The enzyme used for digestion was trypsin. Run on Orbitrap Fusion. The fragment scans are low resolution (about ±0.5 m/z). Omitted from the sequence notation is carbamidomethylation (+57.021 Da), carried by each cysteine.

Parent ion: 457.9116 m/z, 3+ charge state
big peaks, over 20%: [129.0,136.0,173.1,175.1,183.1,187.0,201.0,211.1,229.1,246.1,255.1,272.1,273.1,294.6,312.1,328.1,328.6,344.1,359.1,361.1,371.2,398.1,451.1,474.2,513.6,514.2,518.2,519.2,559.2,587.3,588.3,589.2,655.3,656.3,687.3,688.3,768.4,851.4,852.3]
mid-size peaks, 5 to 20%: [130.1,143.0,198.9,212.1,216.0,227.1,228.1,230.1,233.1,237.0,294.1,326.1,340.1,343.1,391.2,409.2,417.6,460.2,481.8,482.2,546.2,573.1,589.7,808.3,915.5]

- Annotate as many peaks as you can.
  y1 +R 175.1, y2 +P 272.1, y3 +V 371.2, y4 +F 518.2, y5 +H 655.3, y5^2 328.1, y6 +I 768.4, y7 +M[Oxidation] 915.5, b2 +LN 228.1, b6^2 359.1, b2-NH3 211.1, b3-NH3 312.1, y4 isotope 519.2, y5 isotope 656.3

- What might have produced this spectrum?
  #1 LNTQM[Oxidation]IHFVPR | high